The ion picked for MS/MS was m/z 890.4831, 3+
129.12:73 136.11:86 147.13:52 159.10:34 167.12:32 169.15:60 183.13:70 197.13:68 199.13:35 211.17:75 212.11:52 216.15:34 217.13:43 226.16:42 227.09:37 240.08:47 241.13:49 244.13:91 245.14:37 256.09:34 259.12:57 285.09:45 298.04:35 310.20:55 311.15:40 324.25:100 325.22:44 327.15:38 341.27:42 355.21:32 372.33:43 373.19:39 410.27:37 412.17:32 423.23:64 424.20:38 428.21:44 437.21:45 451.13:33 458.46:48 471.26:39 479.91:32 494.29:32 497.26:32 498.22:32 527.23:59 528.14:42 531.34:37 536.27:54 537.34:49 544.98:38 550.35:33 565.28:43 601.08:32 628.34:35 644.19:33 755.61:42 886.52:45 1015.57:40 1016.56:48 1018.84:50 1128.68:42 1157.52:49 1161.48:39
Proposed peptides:
  VPLLLPNVS(ph)ALESQIEMGNIVKPK (60%)
  VPLLLPNVSALES(ph)QIEMGNIVKPK (35%)
The site of the modification is ambiguous.
Source protein: Reticulon-4 (Rtn4, Q99P72)
Position in protein: 918-941
Organism: Mus musculus
Assigned peaks, assuming the first:
129.12 73 y1-H2O
136.11 86 ?
147.13 52 y1
159.10 34 ?
167.12 32 ?
169.15 60 a2
183.13 70 ?
197.13 68 b2
199.13 35 ?
211.17 75 ?
212.11 52 ?
216.15 34 ?
217.13 43 ?
226.16 42 y2-H2O
227.09 37 ?
240.08 47 ?
241.13 49 ?
244.13 91 y2
245.14 37 ?
256.09 34 ?
259.12 57 ?
285.09 45 ?
298.04 35 ?
310.20 55 b3
311.15 40 ?
324.25 100 ?
325.22 44 ?
327.15 38 ?
341.27 42 ?
355.21 32 ?
372.33 43 y3
373.19 39 ?
410.27 37 ?
412.17 32 ?
423.23 64 b4
424.20 38 ?
428.21 44 ?
437.21 45 ?
451.13 33 ?
458.46 48 ?
471.26 39 y4
479.91 32 ?
494.29 32 ?
497.26 32 ?
498.22 32 ?
527.23 59 ?
528.14 42 ?
531.34 37 ?
536.27 54 ?
537.34 49 ?
544.98 38 ?
550.35 33 ?
565.28 43 ?
601.08 32 ?
628.34 35 ?
644.19 33 ?
755.61 42 y7
886.52 45 y8
1015.57 40 y9
1016.56 48 ?
1018.84 50 ?
1128.68 42 y10
1157.52 49 ?
1161.48 39 ?

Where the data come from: Origin (species): Mus musculus. Acquisition was done on Orbitrap Fusion Lumos. MS2 resolution: low (0.5 m/z tolerance).